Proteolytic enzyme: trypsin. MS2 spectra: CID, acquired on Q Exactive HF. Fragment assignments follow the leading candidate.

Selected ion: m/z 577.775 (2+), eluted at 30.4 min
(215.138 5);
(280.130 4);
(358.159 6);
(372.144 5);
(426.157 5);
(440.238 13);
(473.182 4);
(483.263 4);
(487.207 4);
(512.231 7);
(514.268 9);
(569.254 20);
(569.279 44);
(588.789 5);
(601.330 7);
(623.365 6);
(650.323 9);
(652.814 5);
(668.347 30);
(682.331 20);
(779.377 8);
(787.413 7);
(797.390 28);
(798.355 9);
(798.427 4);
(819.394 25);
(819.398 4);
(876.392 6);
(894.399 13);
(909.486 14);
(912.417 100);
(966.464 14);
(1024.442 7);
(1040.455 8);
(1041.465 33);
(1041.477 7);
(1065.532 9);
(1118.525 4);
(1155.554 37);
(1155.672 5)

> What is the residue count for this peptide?
The peptide is 9 residues long.

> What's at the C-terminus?
Arginine [R].

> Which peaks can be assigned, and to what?
a2 215.138
b3 358.159
y3 440.238
b4 487.207
y8-H2O++ 512.231
parent-NH3++ 569.254
y4 569.279
y5 668.347
y6-H2O 779.377
y6 797.390
y7-H2O 894.399
y7 912.417
y8-NH3 1024.442
y8 1041.465

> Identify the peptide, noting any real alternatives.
{"LEDEVEQHR": "99%"}